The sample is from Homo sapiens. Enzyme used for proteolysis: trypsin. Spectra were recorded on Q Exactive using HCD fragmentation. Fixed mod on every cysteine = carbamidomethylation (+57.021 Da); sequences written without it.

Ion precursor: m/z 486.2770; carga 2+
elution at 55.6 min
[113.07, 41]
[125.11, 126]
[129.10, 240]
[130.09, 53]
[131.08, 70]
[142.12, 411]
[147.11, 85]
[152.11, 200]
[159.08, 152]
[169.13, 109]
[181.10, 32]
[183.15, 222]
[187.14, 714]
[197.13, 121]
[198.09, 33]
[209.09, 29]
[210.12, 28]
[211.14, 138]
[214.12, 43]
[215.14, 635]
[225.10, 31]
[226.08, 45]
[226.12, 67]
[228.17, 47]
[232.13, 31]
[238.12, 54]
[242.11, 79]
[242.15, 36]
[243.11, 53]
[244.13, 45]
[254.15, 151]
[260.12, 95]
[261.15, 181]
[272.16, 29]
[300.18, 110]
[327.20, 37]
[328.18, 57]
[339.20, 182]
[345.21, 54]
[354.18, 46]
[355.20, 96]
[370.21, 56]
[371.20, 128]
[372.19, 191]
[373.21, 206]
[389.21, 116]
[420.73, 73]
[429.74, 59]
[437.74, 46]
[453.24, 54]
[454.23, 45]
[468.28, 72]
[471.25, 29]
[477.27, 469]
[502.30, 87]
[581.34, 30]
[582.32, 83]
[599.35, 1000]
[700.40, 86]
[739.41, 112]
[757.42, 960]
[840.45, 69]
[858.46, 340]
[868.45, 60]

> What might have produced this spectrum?
1. LTGTPLQNK (0.99)

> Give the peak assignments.
129.10 y1-H2O; 130.09 y1-NH3; 131.08 int TG-CO; 147.11 y1; 159.08 int TG; 183.15 int PL-CO; 187.14 a2; 197.13 b2-H2O; 211.14 int PL; 215.14 b2; 242.11 int TGT-H2O; 242.15 int LQ; 243.11 int QN; 244.13 y2-NH3; 254.15 b3-H2O; 260.12 int TGT; 261.15 y2; 272.16 b3; 300.18 y5(2+); 339.20 int PLQ; 345.21 a4; 370.21 y7-H2O(2+); 371.20 y3-H2O; 372.19 y3-NH3; 373.21 b4; 389.21 y3; 420.73 y8-H2O(2+); 429.74 y8(2+); 453.24 int PLQN; 477.27 p-H2O(2+); 502.30 y4; 582.32 y5-NH3; 599.35 y5; 700.40 y6; 739.41 y7-H2O; 757.42 y7; 840.45 y8-H2O; 858.46 y8

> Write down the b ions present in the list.
b2, b3 and b4.

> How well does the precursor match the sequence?
The calculated value is m/z 486.2796, and the resulting error is -5.4 ppm.

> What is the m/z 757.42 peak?
Identity of m/z 757.42: y7 - the last 7 residues (GTPLQNK), charge 1+.

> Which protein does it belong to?
SWI/SNF-related matrix-associated actin-dependent regulator of chromatin subfamily A member 2 (SMARCA2, P51531), residues 879 to 887; it is shared, with other genes numbering 1.